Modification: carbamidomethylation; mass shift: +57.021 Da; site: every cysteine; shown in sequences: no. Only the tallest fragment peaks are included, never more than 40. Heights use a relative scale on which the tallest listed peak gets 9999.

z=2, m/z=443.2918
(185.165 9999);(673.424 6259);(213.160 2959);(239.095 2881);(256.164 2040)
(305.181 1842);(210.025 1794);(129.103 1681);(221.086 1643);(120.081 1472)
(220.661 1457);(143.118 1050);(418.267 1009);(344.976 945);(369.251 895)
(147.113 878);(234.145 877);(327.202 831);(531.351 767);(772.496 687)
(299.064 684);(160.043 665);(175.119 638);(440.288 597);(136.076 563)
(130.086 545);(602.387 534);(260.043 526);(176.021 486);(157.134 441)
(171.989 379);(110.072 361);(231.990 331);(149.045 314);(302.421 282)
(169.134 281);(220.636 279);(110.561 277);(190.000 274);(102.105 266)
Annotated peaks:
y1: 147.113
y2: 234.145
y3: 305.181
y4: 418.267
y5: 531.351
y6: 602.387
y7: 673.424
y8: 772.496
b2: 213.160
y1-H2O: 129.103
y1-NH3: 130.086
a2: 185.165
internal AAI: 256.164
internal AAIL: 369.251
Peptide candidates:
- IVAAILASK [99%]
Modifications: none
Monoisotopic mass: 884.5695 Da
Explained intensity: 61%
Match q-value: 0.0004
Measured neutral mass: 884.569 Da
Order taken from the database: none

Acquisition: Proteolysis was carried out with trypsin. What were the spectra measured on? Orbitrap Fusion. Charge deconvolution was applied to those fragments whose charge was readable.